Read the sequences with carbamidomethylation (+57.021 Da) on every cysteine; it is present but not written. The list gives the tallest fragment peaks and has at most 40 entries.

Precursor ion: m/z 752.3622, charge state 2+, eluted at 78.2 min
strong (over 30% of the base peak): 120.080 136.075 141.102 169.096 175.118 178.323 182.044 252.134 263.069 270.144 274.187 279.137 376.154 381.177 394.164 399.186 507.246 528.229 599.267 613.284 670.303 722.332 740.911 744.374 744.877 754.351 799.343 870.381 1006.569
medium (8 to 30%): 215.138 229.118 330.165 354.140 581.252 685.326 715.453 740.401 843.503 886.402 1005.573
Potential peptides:
1. [Delta:H(2)C(2)]-AATEEAAEALIEM[Oxidation]L 90%
Modified residues: an acetaldehyde adduct on the N-terminus and oxidation on M13 | Theoretical neutral mass: 1502.7174 Da | Intensity explained: 41% | Bond coverage: 9 of 13 | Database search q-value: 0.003 | Protein: S-layer protein (TIGR01564 family) (HNP93_001513, A0A7J9P6I4) | Protein's organism: Methanococcus maripaludis | Order taken from the database: A1-A2, L10-E12, M13-L14
Identified fragments: a2 141.102 | b2 169.096 | y2-CH4SO 215.138 | b3-H2O 252.134 | b3 270.144 | y2 279.137 | b4-H2O 381.177 | b4 399.186 | b5 528.229 | b6-H2O 581.252 | b6 599.267 | b7 670.303 | b8 799.343 | b9 870.381

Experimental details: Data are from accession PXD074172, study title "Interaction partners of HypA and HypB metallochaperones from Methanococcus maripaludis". The sample originates from Methanococcus maripaludis. Conditions of this sample: material: Strep-Tactin affinity-purified protein complexes. For digestion, trypsin was used. Spectrometer: Orbitrap Fusion Lumos.